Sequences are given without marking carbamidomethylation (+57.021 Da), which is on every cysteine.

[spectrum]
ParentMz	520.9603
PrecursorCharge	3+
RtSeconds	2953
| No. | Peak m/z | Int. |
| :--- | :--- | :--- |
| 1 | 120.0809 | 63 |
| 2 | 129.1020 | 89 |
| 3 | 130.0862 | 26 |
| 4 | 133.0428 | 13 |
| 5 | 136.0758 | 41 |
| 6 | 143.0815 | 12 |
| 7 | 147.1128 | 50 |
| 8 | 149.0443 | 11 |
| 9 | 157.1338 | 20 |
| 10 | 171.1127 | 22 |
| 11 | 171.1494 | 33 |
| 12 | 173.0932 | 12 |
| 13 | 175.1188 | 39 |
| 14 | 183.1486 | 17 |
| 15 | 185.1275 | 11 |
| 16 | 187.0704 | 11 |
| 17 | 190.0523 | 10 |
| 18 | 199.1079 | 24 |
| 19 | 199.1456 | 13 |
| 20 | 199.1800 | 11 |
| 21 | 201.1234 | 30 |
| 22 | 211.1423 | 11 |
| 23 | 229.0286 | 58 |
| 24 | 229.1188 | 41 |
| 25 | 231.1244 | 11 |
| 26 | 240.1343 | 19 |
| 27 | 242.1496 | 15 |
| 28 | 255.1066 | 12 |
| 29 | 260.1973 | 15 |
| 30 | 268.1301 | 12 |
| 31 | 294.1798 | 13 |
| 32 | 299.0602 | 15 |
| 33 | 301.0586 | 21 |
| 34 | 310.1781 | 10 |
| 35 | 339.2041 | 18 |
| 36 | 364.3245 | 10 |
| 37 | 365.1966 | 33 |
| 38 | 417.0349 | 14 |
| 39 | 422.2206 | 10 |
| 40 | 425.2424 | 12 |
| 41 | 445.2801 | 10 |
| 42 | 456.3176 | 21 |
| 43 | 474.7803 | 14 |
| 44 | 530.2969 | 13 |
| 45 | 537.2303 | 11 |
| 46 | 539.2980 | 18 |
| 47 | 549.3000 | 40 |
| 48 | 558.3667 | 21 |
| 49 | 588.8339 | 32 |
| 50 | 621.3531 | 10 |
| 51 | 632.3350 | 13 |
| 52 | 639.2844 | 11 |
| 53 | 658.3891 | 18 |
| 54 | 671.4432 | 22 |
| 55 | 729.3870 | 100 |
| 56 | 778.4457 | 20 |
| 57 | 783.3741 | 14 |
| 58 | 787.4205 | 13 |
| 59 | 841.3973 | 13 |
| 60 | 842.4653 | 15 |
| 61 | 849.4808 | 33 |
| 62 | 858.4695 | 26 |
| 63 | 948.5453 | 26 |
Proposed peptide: EGVVVEVATKPAAYK (almost certain)
Mods: none
Monoisotopic mass: 1559.8559 Da
Precursor error: +2.0 ppm
Matched intensity: 34%
Bonds covered: 10 of 14
Species: Homo sapiens
Fragment matches:
- y1-H2O, 129.1020
- y1-NH3, 130.0862
- imm. Y, 136.0758
- y1, 147.1128
- b2, 187.0704
- int. PAA, 240.1343
- b3-H2O, 268.1301
- y2, 310.1781
- y6++, 339.2041
- y8++, 425.2424
- y9++, 474.7803
- y10-H2O++, 530.2969
- y10++, 539.2980
- y5, 549.3000
- y11++, 588.8339
- y7, 778.4457
- y8, 849.4808
- y9, 948.5453

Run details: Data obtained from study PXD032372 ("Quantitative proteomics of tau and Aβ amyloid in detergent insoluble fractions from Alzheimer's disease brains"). Sampled organism(s): Homo sapiens. Sarkosyl-insoluble pellets from frontal cortex of Alzheimer's disease brains were analysed by quantitative proteomics to measure amyloid-beta and tau peptides and their modifications. All runs are from AD brains; there is no control group. Recorded for this sample: material: frontal cortex; clinical group: Alzheimer's disease. Proteolytic enzyme: trypsin. Tandem mass spectra were obtained on Orbitrap Eclipse by means of HCD fragmentation.